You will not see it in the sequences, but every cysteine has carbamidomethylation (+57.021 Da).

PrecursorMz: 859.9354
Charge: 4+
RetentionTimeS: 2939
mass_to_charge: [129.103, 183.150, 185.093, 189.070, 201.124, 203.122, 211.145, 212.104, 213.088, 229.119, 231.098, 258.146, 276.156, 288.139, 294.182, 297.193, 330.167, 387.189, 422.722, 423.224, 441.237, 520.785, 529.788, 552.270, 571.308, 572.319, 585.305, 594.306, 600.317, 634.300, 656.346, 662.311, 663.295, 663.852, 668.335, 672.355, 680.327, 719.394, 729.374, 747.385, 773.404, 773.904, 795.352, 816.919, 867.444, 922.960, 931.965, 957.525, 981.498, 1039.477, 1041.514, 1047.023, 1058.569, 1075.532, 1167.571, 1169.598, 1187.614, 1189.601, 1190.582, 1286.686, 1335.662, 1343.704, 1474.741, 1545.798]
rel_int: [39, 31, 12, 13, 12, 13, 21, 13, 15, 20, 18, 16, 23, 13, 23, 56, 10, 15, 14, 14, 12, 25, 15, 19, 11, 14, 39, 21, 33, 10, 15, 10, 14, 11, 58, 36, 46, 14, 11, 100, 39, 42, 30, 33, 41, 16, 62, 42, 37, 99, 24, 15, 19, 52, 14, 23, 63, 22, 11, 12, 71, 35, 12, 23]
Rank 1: IVSHYFPLTEVGMVETSPLPAKPFN(+0.98)QFEEK as its M+1 isotope
Match confidence: high
Runners-up: none found
Intensity explained: 92%
Backbone bonds with an ion: 20 of 29
Protein: Gap junction alpha-8 protein (GJA8, P48165)
Location: 274-303
Taxon: Homo sapiens
Residues whose order the peaks leave open: I1-Y5, P18-L19, P20-A21, P23-F24, F27-E28, E29-K30
What each peak is: 129.103 [y1-H2O], 183.150 [PL-CO internal], 185.093 [SP internal], 189.070 [GM internal], 201.124 [EV-CO internal], 211.145 [PL internal], 213.088 [TE-H2O internal], 229.119 [EV internal], 231.098 [TE internal], 258.146 [y2-H2O], 276.156 [y2], 288.139 [VGM internal], 297.193 [PAK internal], 330.167 [TEV internal], 387.189 [y3-H2O], 422.722 [b7^2+], 423.224 [b7^2+ isotope], 441.237 [PLTE internal], 520.785 [b9-H2O^2+], 529.788 [b9^2+], 552.270 [y4], 572.319 [a5], 585.305 [b10-H2O^2+], 594.306 [b10^2+], 600.317 [b5], 656.346 [PAKPFN(+0.98) internal], 662.311 [y5-H2O], 663.295 [y5-NH3], 668.335 [y11^2+], 672.355 [b12^2+], 680.327 [y5], 719.394 [a6], 729.374 [b6-H2O], 747.385 [b6], 773.404 [y13^2+], 773.904 [y13^2+ isotope], 795.352 [y6], 816.919 [y14^2+], 867.444 [y15^2+], 922.960 [y16-H2O^2+], 931.965 [y16^2+], 957.525 [b8], 981.498 [y17^2+], 1039.477 [y8], 1047.023 [y18^2+], 1058.569 [b9], 1075.532 [y19^2+], 1167.571 [y9], 1169.598 [b10-H2O], 1187.614 [b10], 1286.686 [b11], 1335.662 [y11], 1343.704 [b12], 1474.741 [b13], 1545.798 [y13]

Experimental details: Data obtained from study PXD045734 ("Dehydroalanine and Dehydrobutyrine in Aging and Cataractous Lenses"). The origin of the sample is Homo sapiens. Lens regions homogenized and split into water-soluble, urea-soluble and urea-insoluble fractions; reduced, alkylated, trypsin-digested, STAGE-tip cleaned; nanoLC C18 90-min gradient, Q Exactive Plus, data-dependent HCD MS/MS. Recorded for this sample: material: lens fiber cells; extract: urea-insoluble fraction; lens region: outer nucleus. Digest: trypsin. For these spectra the fragmentation method was HCD.